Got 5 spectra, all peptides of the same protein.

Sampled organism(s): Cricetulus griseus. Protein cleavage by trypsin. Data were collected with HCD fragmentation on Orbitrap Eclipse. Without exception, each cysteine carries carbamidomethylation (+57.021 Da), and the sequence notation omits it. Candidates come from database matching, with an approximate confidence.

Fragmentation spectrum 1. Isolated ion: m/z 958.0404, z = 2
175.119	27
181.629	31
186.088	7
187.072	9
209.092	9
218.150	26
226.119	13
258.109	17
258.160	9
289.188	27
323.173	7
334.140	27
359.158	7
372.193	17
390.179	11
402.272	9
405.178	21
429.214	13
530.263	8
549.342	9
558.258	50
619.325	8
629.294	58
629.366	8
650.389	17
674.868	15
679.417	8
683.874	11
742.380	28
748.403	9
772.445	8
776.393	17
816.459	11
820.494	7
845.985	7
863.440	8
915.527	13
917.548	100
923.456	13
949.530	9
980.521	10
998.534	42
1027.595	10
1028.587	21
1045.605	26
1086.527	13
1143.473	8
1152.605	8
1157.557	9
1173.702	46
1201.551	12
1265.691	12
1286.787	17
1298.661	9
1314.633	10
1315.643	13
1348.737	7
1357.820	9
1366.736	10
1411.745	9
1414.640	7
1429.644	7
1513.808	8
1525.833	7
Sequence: (-17.03)-QIFGEAIKQPGITFIAAK
Certainty: 0.99
Close rivals: n/a
Explained peaks:
GE internal: 187.072
y2: 218.150
QP internal: 226.119
GEA internal: 258.109
y3: 289.188
FGE internal: 334.140
b3: 372.193
y4: 402.272
FGEA internal: 405.178
b4: 429.214
a5: 530.263
y5: 549.342
b5: 558.258
b6: 629.294
PGITFI internal: 629.366
y6: 650.389
b13-H2O++: 674.868
y13++: 679.417
b13++: 683.874
b7: 742.380
b14-H2O++: 748.403
y15++: 772.445
y8: 820.494
y16++: 845.985
y9: 917.548
precursor-NH3++: 949.530
b9-H2O: 980.521
b9: 998.534
y10-H2O: 1027.595
y10-NH3: 1028.587
y10: 1045.605
b11: 1152.605
y11: 1173.702
b12: 1265.691
y12: 1286.787
b13-H2O: 1348.737
y13: 1357.820
b13: 1366.736
b14: 1513.808

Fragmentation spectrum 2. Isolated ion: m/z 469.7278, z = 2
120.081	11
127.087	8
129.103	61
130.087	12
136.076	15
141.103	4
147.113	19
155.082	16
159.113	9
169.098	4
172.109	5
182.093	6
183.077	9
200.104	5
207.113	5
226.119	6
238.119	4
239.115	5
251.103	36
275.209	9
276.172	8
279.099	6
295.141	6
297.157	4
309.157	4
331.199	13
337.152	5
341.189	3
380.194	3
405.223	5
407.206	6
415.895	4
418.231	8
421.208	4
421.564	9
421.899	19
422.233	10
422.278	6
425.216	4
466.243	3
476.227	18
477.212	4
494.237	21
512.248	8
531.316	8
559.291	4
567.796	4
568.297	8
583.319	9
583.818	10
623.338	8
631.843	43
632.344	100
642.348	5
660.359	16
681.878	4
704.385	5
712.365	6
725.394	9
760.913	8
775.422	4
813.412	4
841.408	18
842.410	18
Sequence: DYELSPSK
Certainty: 0.99
Close rivals: n/a
Explained peaks:
y1-H2O: 129.103
y1-NH3: 130.087
Y immonium: 136.076
y1: 147.113
a2: 251.103
b2: 279.099
y3: 331.199
y4: 418.231
y5: 531.316
y6-H2O: 642.348
y6: 660.359

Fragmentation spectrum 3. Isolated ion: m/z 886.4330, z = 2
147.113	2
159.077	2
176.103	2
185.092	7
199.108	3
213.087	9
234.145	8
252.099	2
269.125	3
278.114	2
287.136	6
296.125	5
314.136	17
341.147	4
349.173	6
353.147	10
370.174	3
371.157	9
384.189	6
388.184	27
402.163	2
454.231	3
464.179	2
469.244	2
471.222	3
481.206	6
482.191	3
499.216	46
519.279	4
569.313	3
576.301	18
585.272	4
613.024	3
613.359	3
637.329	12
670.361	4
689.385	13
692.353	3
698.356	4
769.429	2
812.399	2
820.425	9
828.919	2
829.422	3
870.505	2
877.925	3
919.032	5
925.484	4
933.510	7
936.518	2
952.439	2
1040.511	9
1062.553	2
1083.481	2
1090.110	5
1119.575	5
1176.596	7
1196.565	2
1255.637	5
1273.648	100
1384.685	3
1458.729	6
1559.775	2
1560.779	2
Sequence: DPTGQPGGELMLGGIDSK
Certainty: 0.99
Close rivals: n/a
Explained peaks:
y1: 147.113
TG internal: 159.077
a2: 185.092
PT internal: 199.108
b2: 213.087
y2: 234.145
TGQ-H2O internal: 269.125
TGQ internal: 287.136
b3-H2O: 296.125
b3: 314.136
PGGE internal: 341.147
y3: 349.173
b4-H2O: 353.147
b4: 371.157
PTGQ internal: 384.189
PGGEL internal: 454.231
a5: 471.222
b5-H2O: 481.206
b5-NH3: 482.191
b5: 499.216
y5: 519.279
y6: 576.301
PGGELM internal: 585.272
y13++: 637.329
y7: 689.385
y14-H2O++: 692.353
y8: 820.425
y17++: 828.919
y17++ iso1: 829.422
precursor-NH3++: 877.925
y9: 933.510
b10: 952.439
y10: 1062.553
b11: 1083.481
y11: 1119.575
y12: 1176.596
b12: 1196.565
y13-H2O: 1255.637
y13: 1273.648
y14-NH3: 1384.685
y15: 1458.729
y16: 1559.775
y16 iso1: 1560.779

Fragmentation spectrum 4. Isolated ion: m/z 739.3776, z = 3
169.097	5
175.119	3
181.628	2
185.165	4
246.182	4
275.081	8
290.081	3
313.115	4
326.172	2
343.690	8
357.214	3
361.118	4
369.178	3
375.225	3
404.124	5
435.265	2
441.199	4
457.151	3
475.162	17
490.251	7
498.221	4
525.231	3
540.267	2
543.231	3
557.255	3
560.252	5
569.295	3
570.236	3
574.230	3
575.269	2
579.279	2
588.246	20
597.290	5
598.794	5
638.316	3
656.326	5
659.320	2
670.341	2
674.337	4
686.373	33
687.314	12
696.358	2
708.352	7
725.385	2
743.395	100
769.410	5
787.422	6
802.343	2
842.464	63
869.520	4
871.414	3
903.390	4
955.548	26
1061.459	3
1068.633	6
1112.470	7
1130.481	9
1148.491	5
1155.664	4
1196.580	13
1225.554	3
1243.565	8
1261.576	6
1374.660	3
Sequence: GGCEAIVDTGTSLLVGPVDEVK
Certainty: 0.99
Close rivals: n/a
Explained peaks:
y2: 246.182
b3: 275.081
CE internal: 290.081
y6++: 343.690
y3-H2O: 357.214
CEA internal: 361.118
GPVD internal: 369.178
y3: 375.225
b4: 404.124
PVDE internal: 441.199
b5-H2O: 457.151
b5: 475.162
y4: 490.251
PVDEV internal: 540.267
a6: 560.252
b6-H2O: 570.236
b6: 588.246
a7: 659.320
y6: 686.373
b7: 687.314
y7-H2O: 725.385
y7: 743.395
b8: 802.343
y8: 842.464
b9: 903.390
y9: 955.548
b11: 1061.459
y10: 1068.633
b12-H2O: 1130.481
b12: 1148.491
y11: 1155.664
b13-H2O: 1243.565
b13: 1261.576
b14: 1374.660

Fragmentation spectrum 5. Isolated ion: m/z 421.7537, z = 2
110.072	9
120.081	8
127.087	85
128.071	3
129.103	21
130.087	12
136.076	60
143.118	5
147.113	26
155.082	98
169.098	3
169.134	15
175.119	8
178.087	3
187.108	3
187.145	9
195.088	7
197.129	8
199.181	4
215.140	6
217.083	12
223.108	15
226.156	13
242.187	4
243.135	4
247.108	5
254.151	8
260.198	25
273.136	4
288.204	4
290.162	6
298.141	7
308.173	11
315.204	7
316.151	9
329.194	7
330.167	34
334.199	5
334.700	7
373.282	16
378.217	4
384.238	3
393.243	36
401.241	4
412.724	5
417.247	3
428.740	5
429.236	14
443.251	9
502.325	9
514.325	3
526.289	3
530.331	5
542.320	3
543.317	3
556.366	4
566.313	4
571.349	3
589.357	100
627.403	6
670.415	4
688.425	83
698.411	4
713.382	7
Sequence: GPVSELLK
Certainty: 0.99
Close rivals: n/a
Explained peaks:
a2: 127.087
y1-H2O: 129.103
y1-NH3: 130.087
y1: 147.113
b2: 155.082
VS-H2O internal: 169.098
PV-CO internal: 169.134
VS internal: 187.108
PV internal: 197.129
EL-CO internal: 215.140
SE internal: 217.083
a3: 226.156
y2-H2O: 242.187
EL internal: 243.135
b3: 254.151
y2: 260.198
VSE-H2O internal: 298.141
VSE internal: 316.151
SEL internal: 330.167
y3: 373.282
y7-H2O++: 384.238
y7++: 393.243
VSEL internal: 429.236
SELL internal: 443.251
y4: 502.325
PVSEL internal: 526.289
y5-H2O: 571.349
y5: 589.357
y6-H2O: 670.415
y6: 688.425

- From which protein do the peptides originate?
  Cathepsin D (Ctsd, G3I4W7).

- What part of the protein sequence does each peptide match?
  GPVSELLK (65-72), QIFGEAIKQPGITFIAAK (173-190), DPTGQPGGELMLGGIDSK (232-249), GGCEAIVDTGTSLLVGPVDEVK (284-305), DYELSPSK (342-349).

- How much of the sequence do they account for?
  In residues: 74 of 408, or 18%.